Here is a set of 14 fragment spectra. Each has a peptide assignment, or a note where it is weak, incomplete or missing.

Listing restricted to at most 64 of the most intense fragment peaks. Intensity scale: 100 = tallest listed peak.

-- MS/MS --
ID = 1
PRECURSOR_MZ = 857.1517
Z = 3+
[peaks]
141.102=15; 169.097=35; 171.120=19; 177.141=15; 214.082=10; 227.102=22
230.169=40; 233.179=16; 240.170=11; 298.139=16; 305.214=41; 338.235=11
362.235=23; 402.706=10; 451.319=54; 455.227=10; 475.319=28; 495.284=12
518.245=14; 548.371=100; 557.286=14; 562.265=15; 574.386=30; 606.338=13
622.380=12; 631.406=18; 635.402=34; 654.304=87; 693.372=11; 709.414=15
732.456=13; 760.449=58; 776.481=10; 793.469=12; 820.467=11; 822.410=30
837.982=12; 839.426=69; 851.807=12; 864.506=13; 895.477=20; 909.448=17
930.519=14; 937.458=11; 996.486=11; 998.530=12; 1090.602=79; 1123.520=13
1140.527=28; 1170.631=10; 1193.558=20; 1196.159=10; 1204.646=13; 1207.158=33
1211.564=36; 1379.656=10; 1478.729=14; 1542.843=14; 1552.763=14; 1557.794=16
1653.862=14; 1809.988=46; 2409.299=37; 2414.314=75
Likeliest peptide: (tmtpro)-GLVGEP(ox)GPAGSK(tmtpro)GESGNK(tmtpro)
Confidence in the match: 0.75
Also possible: n/a
Ions assigned: 760.449: b5+, 451.319: y1+, 1809.988: y13+, 305.214: intact tag, 574.386: b3+, 475.319: b2+, 362.235: b1+, 895.477: y6+, 631.406: b4+, 709.414: y4+, 930.519: b7+, 732.456: a5+, 837.982: b12++, 998.530: y15++, 622.380: y3+, 820.467: y11++

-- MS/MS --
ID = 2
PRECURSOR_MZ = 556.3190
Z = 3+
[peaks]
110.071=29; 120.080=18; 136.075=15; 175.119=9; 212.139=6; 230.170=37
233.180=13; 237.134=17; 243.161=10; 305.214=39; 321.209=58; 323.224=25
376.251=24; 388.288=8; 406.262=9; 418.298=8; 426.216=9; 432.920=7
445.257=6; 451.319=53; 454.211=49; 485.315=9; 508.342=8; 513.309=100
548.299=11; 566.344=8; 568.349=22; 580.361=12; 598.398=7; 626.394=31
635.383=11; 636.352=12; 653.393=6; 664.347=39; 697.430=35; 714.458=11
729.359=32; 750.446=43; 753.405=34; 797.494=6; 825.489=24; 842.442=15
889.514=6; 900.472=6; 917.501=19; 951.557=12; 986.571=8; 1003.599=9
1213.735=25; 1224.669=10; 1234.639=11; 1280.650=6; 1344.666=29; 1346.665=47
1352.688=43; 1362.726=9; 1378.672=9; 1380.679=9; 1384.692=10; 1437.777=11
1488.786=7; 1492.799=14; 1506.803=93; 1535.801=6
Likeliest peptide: [+304.2071]-C[+45.9877]PLPRPW[+15.9949]K[+304.2071]
Confidence in the match: 0.40
Also possible: n/a
Ions assigned: 451.319: y1+, 454.211: b1+, 750.446: y3+, 305.214: intact tag, 664.347: b3+, 1213.735: y7+, 917.501: b5+, 636.352: a3+, 635.383: y2-H2O+, 426.216: a1+, 1003.599: y5+, 986.571: y5-NH3+, 889.514: y4-NH3+, 900.472: b5-NH3+, 653.393: y2+

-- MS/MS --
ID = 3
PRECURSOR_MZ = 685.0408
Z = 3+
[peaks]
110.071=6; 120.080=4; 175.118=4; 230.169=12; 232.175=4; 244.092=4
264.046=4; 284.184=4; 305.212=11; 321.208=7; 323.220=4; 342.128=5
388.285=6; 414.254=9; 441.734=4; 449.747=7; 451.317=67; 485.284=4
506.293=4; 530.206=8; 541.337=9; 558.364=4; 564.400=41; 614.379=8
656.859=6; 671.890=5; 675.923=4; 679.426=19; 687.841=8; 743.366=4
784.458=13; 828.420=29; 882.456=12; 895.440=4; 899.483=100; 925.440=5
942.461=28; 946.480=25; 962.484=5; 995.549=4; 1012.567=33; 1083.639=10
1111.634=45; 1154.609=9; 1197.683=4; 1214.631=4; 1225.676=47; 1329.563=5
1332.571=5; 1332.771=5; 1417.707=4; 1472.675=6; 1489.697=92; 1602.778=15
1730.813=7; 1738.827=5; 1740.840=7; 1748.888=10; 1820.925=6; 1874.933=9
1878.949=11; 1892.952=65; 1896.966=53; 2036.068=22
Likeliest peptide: [+304.2071]-PRPEDIVNC[+45.9877]DLK[+304.2071]
Confidence in the match: 0.90
Also possible: n/a
Ions assigned: 899.483: b5+, 1489.697: b10+, 451.317: y1+, 1225.676: b8+, 1111.634: b7+, 564.400: y2+, 1012.567: b6+, 828.420: y4+, 942.461: y5+, 679.426: y3+, 1602.778: b11+, 784.458: b4+, 882.456: b5-NH3+, 305.212: intact tag, 1083.639: a7+, 541.337: b2-NH3+, 1154.609: y7+, 687.841: b9++, 1472.675: b10-NH3+, 342.128: int PED, 925.440: y5-NH3+, 264.046: int NC[+45.9877], 995.549: b6-NH3+, 558.364: b2+, 441.734: b5-NH3++, 1197.683: a8+

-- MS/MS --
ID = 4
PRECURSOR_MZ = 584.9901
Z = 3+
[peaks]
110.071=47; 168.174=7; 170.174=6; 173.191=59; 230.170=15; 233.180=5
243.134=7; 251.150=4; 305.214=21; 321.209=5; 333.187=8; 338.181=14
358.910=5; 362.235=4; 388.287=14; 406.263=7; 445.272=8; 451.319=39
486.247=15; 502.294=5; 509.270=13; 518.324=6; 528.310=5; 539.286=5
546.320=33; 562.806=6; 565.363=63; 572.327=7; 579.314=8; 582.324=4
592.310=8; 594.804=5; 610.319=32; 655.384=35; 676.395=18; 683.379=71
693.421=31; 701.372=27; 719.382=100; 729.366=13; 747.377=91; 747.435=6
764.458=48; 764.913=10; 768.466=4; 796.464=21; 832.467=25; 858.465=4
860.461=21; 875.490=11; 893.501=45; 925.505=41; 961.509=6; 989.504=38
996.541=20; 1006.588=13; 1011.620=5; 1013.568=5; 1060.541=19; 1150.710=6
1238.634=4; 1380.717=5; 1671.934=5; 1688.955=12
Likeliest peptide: (tmtpro)-GM(ox)THLEAQNK(tmtpro)
Confidence in the match: 0.99
Also possible: n/a
Matched intensity: 77%; Cleavage: one end was not made by the enzyme
Ions assigned: 719.382: a4+, 747.377: b4+, 683.379: b4-CH4SO+, 565.363: y2+, 764.458: y4+, 110.071: immonium H, 893.501: y5+, 925.505: b6-CH4SO+, 451.319: y1+, 989.504: b6+, 546.320: b3-CH4SO+, 610.319: b3+, 693.421: y3+, 832.467: a5+, 305.214: intact tag, 796.464: b5-CH4SO+, 860.461: b5+, 996.541: b7-CH4SO+, 1060.541: b7+, 676.395: y3-NH3+, 486.247: b6-H2O++, 729.366: b4-H2O+, 509.270: b2+, 1006.588: y6+, 875.490: y5-H2O+, 579.314: prec-NH3+++, 445.272: b2-CH4SO+, 592.310: b3-H2O+, 243.134: int LE, 572.327: y7++, 961.509: a6+, 747.435: y4-NH3+, 594.804: b8++, 362.235: b1+, 582.324: a3+, 251.150: int HL

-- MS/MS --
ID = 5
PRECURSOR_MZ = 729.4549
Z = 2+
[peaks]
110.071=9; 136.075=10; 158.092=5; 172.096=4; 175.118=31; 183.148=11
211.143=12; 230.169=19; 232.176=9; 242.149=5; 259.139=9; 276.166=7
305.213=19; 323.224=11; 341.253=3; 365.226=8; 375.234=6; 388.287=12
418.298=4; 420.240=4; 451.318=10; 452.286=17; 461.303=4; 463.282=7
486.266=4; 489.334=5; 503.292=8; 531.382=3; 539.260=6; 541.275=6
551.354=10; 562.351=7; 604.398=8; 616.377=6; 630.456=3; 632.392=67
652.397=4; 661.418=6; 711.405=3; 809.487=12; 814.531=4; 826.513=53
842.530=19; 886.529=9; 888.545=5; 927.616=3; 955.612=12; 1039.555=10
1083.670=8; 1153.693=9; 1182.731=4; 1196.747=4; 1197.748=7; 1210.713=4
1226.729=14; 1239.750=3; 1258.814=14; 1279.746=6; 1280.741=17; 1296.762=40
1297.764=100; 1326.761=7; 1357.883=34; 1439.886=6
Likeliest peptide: (tmtpro)-VK(succ)PLLQVTR
Confidence in the match: 0.90
Also possible: n/a
Matched intensity: 40%
Ions assigned: 632.392: b2+, 826.513: y7+, 175.118: y1+, 305.213: intact tag, 842.530: b4+, 452.286: int PLLQ, 809.487: y7-NH3+, 955.612: b5+, 551.354: int PLLQV, 259.139: y2-NH3+, 1083.670: b6+, 503.292: y4+, 604.398: a2+, 276.166: y2+, 616.377: y5+, 375.234: y3+, 158.092: y1-NH3+, 486.266: y4-NH3+, 814.531: a4+, 1182.731: b7+, 652.397: int PLLQVT, 927.616: a5+

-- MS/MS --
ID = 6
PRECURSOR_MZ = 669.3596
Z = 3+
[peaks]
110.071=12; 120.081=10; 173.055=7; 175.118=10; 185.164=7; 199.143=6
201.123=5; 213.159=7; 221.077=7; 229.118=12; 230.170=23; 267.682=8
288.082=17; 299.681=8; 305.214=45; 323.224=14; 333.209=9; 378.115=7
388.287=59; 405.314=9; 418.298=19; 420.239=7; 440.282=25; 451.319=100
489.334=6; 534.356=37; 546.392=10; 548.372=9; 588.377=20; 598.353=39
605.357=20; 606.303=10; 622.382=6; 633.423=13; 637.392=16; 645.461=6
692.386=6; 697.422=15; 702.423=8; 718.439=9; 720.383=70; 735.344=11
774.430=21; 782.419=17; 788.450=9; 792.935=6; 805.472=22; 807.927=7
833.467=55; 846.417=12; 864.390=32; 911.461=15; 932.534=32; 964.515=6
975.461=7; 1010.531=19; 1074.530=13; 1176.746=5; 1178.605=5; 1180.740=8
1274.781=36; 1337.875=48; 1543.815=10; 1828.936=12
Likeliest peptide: DGDK[+304.2071]LVVEC[+45.9877]VM[+15.9949]K[+304.2071]
Confidence in the match: 0.90
Also possible: n/a
Ions assigned: 451.319: y1+, 720.383: b4+, 833.467: b5+, 305.214: intact tag, 598.353: y2+, 534.356: y2-CH4SO+, 932.534: b6+, 805.472: a5+, 605.357: int GDK[+304.2071], 1010.531: y6-CH4SO+, 288.082: b3+, 782.419: y4-CH4SO+, 697.422: y3+, 911.461: y5-CH4SO+, 1074.530: y6+, 633.423: y3-CH4SO+, 846.417: y4+, 718.439: int GDK[+304.2071]L, 299.681: y2++, 267.682: y2-CH4SO++, 173.055: b2+, 378.115: int VEC[+45.9877], 975.461: y5+, 692.386: a4+, 645.461: int K[+304.2071]LV

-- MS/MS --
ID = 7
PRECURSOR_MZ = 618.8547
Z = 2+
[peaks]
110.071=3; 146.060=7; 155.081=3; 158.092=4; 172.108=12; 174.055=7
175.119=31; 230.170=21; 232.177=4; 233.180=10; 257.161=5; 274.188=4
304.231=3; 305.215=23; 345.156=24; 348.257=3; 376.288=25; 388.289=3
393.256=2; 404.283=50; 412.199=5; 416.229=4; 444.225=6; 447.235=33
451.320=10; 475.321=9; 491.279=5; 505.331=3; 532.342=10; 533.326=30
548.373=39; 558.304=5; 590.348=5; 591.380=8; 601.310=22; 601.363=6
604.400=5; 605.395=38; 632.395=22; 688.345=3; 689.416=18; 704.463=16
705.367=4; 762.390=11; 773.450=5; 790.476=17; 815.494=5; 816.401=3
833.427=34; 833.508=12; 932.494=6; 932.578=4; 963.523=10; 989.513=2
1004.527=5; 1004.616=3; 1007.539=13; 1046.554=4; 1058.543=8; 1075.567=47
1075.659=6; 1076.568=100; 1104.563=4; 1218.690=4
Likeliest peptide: (tmtpro)-VAGSPGW(kyn)VR
Confidence in the match: 0.90
Also possible: n/a
Matched intensity: 38%
Ions assigned: 404.283: b1+, 833.427: y8+, 447.235: y3-NH3+, 175.119: y1+, 376.288: a1+, 345.156: int PGW(kyn), 305.215: intact tag, 601.310: y5-NH3+, 762.390: y7+, 963.523: b7+, 532.342: b3+, 475.321: b2+, 444.225: int PGW(kyn)V, 601.363: b4-H2O+, 773.450: b6+, 257.161: y2-NH3+, 274.188: y2+, 158.092: y1-NH3+, 705.367: y6+, 816.401: y8-NH3+, 688.345: y6-NH3+

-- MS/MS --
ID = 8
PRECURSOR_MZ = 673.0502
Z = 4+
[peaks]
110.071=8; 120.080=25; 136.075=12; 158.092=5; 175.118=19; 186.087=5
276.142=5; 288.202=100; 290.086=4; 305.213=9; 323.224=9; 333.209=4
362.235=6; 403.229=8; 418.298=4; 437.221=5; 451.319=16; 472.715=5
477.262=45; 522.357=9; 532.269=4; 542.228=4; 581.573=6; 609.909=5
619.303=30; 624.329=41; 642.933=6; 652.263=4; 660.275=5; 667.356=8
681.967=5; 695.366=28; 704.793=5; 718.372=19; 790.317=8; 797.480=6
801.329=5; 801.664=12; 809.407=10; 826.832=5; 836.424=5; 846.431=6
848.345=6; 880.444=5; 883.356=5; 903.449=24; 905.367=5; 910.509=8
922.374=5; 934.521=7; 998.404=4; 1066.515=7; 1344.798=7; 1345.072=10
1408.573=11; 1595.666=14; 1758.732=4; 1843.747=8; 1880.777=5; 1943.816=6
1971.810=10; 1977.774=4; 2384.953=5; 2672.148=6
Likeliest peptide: (tmtpro)-GDFANANNFDNTYGQVSEDLR + a calcium ion in place of two protons (+37.947 Da) (site open)
Confidence in the match: 0.90
Also possible: n/a
Ions assigned: 288.202: y2+, 477.262: b2+, 624.329: b3+, 619.303: y5+, 695.366: b4+, 120.080: immonium F, 903.449: y8+, 175.118: y1+, 718.372: y6+, 136.075: immonium Y, 1408.573: b10+, 1971.810: b15+, 809.407: b5+, 305.213: intact tag, 403.229: y3+, 1843.747: b14+, 1066.515: y9+, 1943.816: a15+, 846.431: y7+, 848.345: y14++, 362.235: b1+, 186.087: int AN, 905.367: y15++, 880.444: b6+, 158.092: y1-NH3+, 1880.777: y16+, 2384.953: b19-NH3+, 532.269: y4+, 1977.774: y17-NH3+

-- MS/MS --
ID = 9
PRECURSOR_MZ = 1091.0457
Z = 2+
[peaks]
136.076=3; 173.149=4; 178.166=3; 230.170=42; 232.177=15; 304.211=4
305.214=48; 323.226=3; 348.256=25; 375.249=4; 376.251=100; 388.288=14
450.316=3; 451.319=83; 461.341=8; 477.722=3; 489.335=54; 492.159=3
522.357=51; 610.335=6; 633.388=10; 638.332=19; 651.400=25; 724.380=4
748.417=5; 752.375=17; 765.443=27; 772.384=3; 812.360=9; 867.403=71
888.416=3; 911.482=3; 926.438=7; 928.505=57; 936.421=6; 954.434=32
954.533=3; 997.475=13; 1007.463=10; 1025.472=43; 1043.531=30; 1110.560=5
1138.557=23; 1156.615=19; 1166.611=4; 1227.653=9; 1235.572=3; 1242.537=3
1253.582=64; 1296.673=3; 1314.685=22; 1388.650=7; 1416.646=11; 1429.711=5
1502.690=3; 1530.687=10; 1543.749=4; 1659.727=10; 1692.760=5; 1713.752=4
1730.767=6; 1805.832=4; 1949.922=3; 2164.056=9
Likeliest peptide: [+304.2071]-ALC[+45.9877]NDSALDYNEAK[+304.2071]
Confidence in the match: 0.90
Also possible: n/a
Ions assigned: 376.251: b1+, 451.319: y1+, 867.403: b5+, 1253.582: b9+, 928.505: y5+, 489.335: b2+, 522.357: y2+, 305.214: intact tag, 1025.472: b7+, 954.434: b6+, 1043.531: y6+, 765.443: y4+, 651.400: y3+, 348.256: a1+, 1138.557: b8+, 1314.685: y9+, 1156.615: y7+, 638.332: b3+, 752.375: b4+, 997.475: a7+, 1416.646: b10+, 1530.687: b11+, 1007.463: b7-H2O+, 1659.727: b12+, 633.388: y3-H2O+, 1227.653: y8+, 461.341: a2+, 926.438: a6+, 1388.650: a10+, 610.335: a3+, 936.421: b6-H2O+, 1730.767: b13+, 1429.711: y10+, 1692.760: y12+, 1110.560: a8+, 748.417: y4-NH3+, 724.380: a4+, 1713.752: b13-NH3+, 1805.832: y13+, 1543.749: y11+, 492.159: int LC[+45.9877]ND, 1235.572: b9-H2O+, 772.384: y11++, 911.482: y5-NH3+, 136.076: immonium Y, 1296.673: y9-H2O+, 1502.690: a11+

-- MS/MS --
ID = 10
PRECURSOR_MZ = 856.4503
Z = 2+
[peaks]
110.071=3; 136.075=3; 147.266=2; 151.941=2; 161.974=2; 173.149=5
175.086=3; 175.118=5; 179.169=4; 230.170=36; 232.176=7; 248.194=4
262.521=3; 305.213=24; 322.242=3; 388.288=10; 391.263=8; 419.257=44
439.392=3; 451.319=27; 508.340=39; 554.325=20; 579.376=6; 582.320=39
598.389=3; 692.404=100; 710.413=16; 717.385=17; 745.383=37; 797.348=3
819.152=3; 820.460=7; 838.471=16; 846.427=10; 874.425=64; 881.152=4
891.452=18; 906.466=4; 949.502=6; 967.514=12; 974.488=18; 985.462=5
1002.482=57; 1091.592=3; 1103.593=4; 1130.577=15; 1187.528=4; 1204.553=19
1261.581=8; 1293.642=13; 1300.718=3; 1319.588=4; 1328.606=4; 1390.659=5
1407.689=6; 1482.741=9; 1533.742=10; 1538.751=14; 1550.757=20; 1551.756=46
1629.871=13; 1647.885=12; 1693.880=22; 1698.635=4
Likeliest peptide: (tmtpro)-NYYEQW(ox)GK(tmtpro)
Confidence in the match: 0.90
Also possible: n/a
Matched intensity: 67%
Ions assigned: 692.404: y3-H2O+, 874.425: b4+, 1002.482: b5+, 419.257: b1+, 582.320: b2+, 508.340: y2+, 745.383: b3+, 451.319: y1+, 305.213: intact tag, 554.325: a2+, 1204.553: b6+, 974.488: a5+, 717.385: a3+, 838.471: y4+, 710.413: y3+, 1130.577: y6+, 1293.642: y7+, 967.514: y5+, 846.427: a4+, 391.263: a1+, 1261.581: b7+, 820.460: y4-H2O+, 949.502: y5-H2O+, 985.462: b5-NH3+, 1187.528: b6-NH3+, 136.075: immonium Y

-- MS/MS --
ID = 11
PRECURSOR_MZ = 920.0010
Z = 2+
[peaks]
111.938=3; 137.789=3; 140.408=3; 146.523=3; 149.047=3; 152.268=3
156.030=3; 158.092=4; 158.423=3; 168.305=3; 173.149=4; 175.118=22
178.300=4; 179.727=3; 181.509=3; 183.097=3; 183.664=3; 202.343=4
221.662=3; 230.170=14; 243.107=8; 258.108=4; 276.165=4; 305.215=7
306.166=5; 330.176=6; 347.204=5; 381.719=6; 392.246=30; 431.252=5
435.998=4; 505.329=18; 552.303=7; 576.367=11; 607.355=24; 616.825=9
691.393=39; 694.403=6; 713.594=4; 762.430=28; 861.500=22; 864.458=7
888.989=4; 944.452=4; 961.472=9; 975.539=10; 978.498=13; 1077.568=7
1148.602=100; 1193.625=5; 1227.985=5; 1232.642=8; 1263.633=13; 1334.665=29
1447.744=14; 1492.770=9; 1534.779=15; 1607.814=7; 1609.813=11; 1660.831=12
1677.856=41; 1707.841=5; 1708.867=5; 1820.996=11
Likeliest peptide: (tmtpro)-SLADAVNQEFLATR
Confidence in the match: 0.99
Also possible: n/a
Matched intensity: 64%; Cleavage: one end was not made by the enzyme
Ions assigned: 1148.602: y10+, 691.393: b4+, 392.246: b1+, 1334.665: y12+, 762.430: b5+, 607.355: y5+, 861.500: b6+, 175.118: y1+, 505.329: b2+, 1447.744: y13+, 1263.633: y11+, 978.498: y8+, 576.367: b3+, 975.539: b7+, 961.472: y8-NH3+, 1232.642: b9+, 243.107: int NQ, 1077.568: y9+, 305.215: intact tag, 864.458: y7+, 330.176: y3-NH3+, 347.204: y3+, 276.165: y2+, 158.092: y1-NH3+, 258.108: int QE

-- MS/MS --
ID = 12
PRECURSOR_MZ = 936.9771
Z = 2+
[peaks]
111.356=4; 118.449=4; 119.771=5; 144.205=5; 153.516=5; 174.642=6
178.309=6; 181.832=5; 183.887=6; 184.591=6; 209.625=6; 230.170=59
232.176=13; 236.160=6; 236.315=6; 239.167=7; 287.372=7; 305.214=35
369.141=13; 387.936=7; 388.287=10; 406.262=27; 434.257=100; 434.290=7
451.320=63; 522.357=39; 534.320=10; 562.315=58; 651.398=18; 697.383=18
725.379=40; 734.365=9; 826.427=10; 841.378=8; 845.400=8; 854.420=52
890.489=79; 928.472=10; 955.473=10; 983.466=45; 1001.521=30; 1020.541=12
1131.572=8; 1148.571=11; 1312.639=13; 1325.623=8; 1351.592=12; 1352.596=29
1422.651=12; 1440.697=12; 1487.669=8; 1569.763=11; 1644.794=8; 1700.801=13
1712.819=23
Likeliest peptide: (tmtpro)-EQYEEE(-h2o)QEAK(tmtpro)
Confidence in the match: 0.85
Also possible: n/a
Matched intensity: 65%
Ions assigned: 434.257: b1+, 890.489: y5+, 451.320: y1+, 562.315: b2+, 854.420: b4+, 983.466: b5+, 725.379: b3+, 522.357: y2+, 305.214: intact tag, 1001.521: y6-H2O+, 406.262: a1+, 697.383: a3+, 651.398: y3+, 369.141: int EE(-h2o)Q, 1351.592: b8+, 1148.571: y7+, 534.320: a2+, 826.427: a4+, 955.473: a5+, 434.290: y1-NH3+

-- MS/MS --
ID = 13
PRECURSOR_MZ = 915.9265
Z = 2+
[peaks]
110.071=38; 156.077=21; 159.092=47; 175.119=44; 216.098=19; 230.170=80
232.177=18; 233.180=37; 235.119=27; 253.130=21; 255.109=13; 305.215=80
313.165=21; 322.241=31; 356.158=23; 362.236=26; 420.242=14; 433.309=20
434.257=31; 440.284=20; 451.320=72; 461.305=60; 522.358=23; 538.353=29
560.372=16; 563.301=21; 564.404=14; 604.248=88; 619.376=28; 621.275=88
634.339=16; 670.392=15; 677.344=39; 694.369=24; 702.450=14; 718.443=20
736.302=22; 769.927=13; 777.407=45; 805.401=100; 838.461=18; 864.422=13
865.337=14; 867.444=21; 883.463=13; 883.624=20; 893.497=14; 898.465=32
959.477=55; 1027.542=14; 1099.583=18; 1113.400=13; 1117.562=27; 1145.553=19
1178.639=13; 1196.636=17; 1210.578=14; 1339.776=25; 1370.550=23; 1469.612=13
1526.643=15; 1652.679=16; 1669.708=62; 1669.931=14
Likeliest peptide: [+304.2071]-GVASVC[+45.9877]VEDW[+31.9898]NNR
Confidence in the match: 0.40
Also possible: n/a
Ions assigned: 621.275: y4+, 604.248: y4-NH3+, 305.215: intact tag, 461.305: b2+, 159.092: immonium W, 175.119: y1+, 619.376: b4+, 362.236: b1+, 1370.550: y11+, 736.302: y5+, 867.444: b6+, 433.309: a2+, 718.443: b5+, 865.337: y6+, 1210.578: b9+, 1469.612: y12+, 1113.400: y8+

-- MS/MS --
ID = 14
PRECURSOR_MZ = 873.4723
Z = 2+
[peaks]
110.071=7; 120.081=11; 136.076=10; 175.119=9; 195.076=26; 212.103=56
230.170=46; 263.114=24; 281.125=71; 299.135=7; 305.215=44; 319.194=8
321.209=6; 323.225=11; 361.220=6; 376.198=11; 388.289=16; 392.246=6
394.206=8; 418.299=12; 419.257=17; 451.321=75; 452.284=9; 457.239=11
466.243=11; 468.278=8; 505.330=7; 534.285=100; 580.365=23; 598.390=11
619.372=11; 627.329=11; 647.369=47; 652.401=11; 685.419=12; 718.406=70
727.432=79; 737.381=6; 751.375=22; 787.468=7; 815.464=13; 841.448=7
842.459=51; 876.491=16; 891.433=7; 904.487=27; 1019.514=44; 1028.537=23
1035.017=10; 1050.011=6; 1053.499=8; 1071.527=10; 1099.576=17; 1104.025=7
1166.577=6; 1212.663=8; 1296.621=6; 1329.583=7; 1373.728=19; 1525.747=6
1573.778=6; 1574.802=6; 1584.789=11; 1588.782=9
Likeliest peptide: (tmtpro)-NDIAWN(deam)FEK(tmtpro)
Confidence in the match: 0.99
Also possible: n/a
Matched intensity: 53%
Ions assigned: 534.285: b2+, 727.432: y3+, 451.321: y1+, 718.406: b4+, 842.459: y4+, 647.369: b3+, 1019.514: b6+, 305.215: intact tag, 904.487: b5+, 1028.537: y5+, 580.365: y2+, 1099.576: y6+, 419.257: b1+, 876.491: a5+, 120.081: immonium F, 619.372: a3+, 1212.663: y7+, 1166.577: b7+

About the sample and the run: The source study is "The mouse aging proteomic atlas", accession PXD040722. The sample was taken from Mus musculus. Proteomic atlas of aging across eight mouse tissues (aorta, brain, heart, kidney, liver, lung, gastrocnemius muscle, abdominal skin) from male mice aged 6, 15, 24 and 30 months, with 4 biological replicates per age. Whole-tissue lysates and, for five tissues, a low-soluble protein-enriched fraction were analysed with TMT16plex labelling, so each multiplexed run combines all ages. The proteins were cleaved with trypsin. Acquired on Orbitrap Fusion Lumos.